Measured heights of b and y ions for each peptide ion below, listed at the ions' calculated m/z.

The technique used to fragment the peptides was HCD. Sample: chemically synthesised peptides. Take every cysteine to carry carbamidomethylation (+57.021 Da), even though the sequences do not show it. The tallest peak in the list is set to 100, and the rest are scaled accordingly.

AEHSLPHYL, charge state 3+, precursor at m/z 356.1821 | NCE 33
132.102 35 y1
169.577 4 b3^2
201.087 7 b2
265.142 8 y4^2
295.165 63 y2
338.146 98 b3
386.690 9 b7^2
425.178 51 b4
432.224 93 y3
433.730 10 y7^2
529.277 100 y4
538.262 23 b5
635.315 11 b6
642.361 6 y5
729.393 13 y6

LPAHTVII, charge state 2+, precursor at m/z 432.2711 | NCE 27
132.102 54 y1
211.144 3 b2
245.186 30 y2
260.648 6 b5^2
310.182 22 b6^2
366.724 3 b7^2
375.729 8 y7^2
419.240 5 b4
520.288 13 b5
619.356 100 b6
653.398 2 y6
732.440 33 b7
750.451 13 y7

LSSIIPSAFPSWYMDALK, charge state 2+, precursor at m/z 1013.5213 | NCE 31
147.113 5 y1
201.123 19 b2
288.155 34 b3
401.239 35 b4
577.301 6 y5
740.365 10 y6
926.444 8 y7
1110.529 48 y9
1257.597 20 y10
1328.634 12 y11
1415.666 7 y12
1512.719 100 y13

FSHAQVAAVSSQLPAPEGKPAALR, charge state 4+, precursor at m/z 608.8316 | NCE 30
175.119 5 y1
264.169 3 y5^2
369.549 3 y11^3
371.188 5 b7^2
406.706 12 b8^2
443.204 3 b4
456.240 8 b9^2
469.775 79 y9^2
499.756 8 b10^2
505.293 10 y10^2
527.330 17 y5
543.272 3 b11^2
553.819 100 y11^2
571.262 9 b5
607.302 3 b12^2
610.362 28 y12^2
663.844 3 b13^2
670.331 8 b6
674.391 3 y13^2
712.446 8 y7
717.907 12 y14^2
741.368 14 b7
753.402 4 b23^3
761.423 25 y15^2
762.417 8 y23^3
812.405 37 b8
911.473 17 b9
938.542 16 y9
998.505 4 b10
1009.579 3 y10
1106.632 17 y11
1213.596 3 b12

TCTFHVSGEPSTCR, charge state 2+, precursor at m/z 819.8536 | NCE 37
175.119 28 y1
262.086 25 b2
363.133 11 b3
620.282 83 y5
647.261 14 b5
806.346 14 y7
893.378 100 y8
992.447 72 y9
1129.505 34 y10

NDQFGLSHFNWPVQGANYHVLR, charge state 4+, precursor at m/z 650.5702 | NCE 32
175.119 18 y1
230.077 47 b2
262.669 10 y4^2
288.203 18 y2
344.200 5 y5^2
358.136 52 b3
387.271 22 y3
401.222 8 y6^2
418.563 22 y11^3
436.741 6 y7^2
465.251 24 y8^2
480.590 2 y12^3
505.204 7 b4
524.330 34 y4
529.281 29 y9^2
578.815 15 y10^2
580.760 2 b10^2
613.313 5 y15^3
627.341 82 y11^2
642.324 11 y16^3
673.799 2 b11^2
675.310 1 b6
680.018 2 y17^3
687.394 20 y5
699.026 18 y18^3
720.381 14 y12^2
748.048 12 y19^3
777.402 2 y13^2
801.437 33 y6
850.936 4 y14^2
872.474 15 y7
899.401 1 b8
919.466 4 y15^2
929.495 100 y8
962.982 2 y16^2
1019.524 1 y17^2
1046.469 4 b9
1048.035 3 y18^2
1057.554 89 y9
1121.569 3 y19^2
1156.622 19 y10
1160.512 5 b10
1185.598 5 y20^2
1253.675 22 y11
1346.591 3 b11
1553.797 1 y13

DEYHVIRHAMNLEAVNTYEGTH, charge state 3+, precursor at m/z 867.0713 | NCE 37
129.066 1 y2^2
156.077 100 y1
245.077 4 b2
257.124 3 y2
314.146 4 y3
443.188 2 y4
457.230 1 b7^2
525.759 2 b8^2
545.199 4 b4
561.278 3 b9^2
606.252 1 y5
626.798 2 b10^2
644.267 2 b5
683.820 6 b11^2
707.299 1 y6
740.362 2 b12^2
804.883 3 b13^2
821.342 1 y7
840.402 3 b14^2
913.453 2 b7
920.411 1 y8
1079.013 1 b18^2

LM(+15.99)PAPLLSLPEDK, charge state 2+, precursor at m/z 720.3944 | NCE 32
147.113 3 y1
261.127 60 b2
262.140 13 y2
358.180 3 b3
391.182 1 y3
401.221 4 y7^2
429.217 13 b4
488.235 69 y4
506.290 41 y9^2
526.269 1 b5
541.808 4 y10^2
590.335 11 y11^2
601.319 13 y5
639.353 1 b6
663.852 2 y12^2
688.351 23 y6
801.435 21 y7
839.470 1 b8
914.519 6 y8
1011.572 65 y9
1082.609 6 y10
1179.662 100 y11

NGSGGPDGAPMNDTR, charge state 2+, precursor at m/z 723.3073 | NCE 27
172.072 3 b2
175.119 3 y1
259.104 6 b3
276.167 16 y2
373.147 5 b5
391.194 2 y3
505.237 3 y4
537.238 16 y10^2
565.748 3 y11^2
585.226 7 b7
594.259 3 y12^2
637.775 5 y13^2
642.248 2 b8
666.286 9 y14^2
713.285 10 b9
733.330 100 y6
804.367 5 y7
861.388 24 y8
976.415 3 y9
1073.468 27 y10
1130.490 12 y11
1170.448 2 b13
1187.511 17 y12
1274.543 2 y13

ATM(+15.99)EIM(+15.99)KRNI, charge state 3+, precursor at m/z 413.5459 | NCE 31
132.102 11 y1
173.092 50 b2
246.145 10 y2
339.192 26 y5^2
395.734 47 y6^2
402.246 52 y3
449.170 4 b4
460.255 63 y7^2
497.246 10 b8^2
530.341 64 y4
533.773 100 y8^2
584.297 76 y9^2
677.376 74 y5
790.460 44 y6
919.503 42 y7

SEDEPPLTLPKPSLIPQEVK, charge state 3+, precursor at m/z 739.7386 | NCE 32
147.113 4 y1
217.082 56 b2
246.181 9 y2
300.671 1 y5^2
332.109 45 b3
357.213 3 y6^2
375.224 4 y3
461.151 9 b4
503.282 2 y4
505.798 7 y9^2
558.204 1 b5
569.845 1 y10^2
600.335 57 y5
618.372 5 y11^2
674.914 4 y12^2
713.419 4 y6
725.437 5 y13^2
768.341 1 b7
781.979 2 y14^2
826.503 2 y7
830.506 22 y15^2
869.389 1 b8
879.032 100 y16^2
913.535 2 y8
943.554 5 y17^2
982.473 1 b9
1001.067 17 y18^2
1010.588 17 y9
1138.683 1 y10
1235.736 22 y11
1348.820 3 y12
1449.868 2 y13
1562.952 1 y14
1660.004 2 y15

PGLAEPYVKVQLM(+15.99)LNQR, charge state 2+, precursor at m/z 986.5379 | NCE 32
155.081 57 b2
175.119 25 y1
268.166 85 b3
303.178 6 y2
339.203 57 b4
417.220 9 y3
468.245 100 b5
530.305 13 y4
565.298 10 b6
573.327 5 y9^2
622.861 7 y10^2
677.340 8 y5
704.392 4 y11^2
728.361 17 b7
752.919 53 y12^2
790.424 10 y6
817.440 8 y13^2
827.430 19 b8
852.959 9 y14^2
909.501 7 y15^2
918.483 36 y7
938.011 11 y16^2
955.525 11 b9
1017.551 37 y8
1054.593 10 b10
1145.646 38 y9
1182.652 6 b11
1244.714 16 y10
1295.736 4 b12
1407.778 12 y11
1442.771 3 b13
1504.830 95 y12
1633.873 9 y13
1704.910 4 y14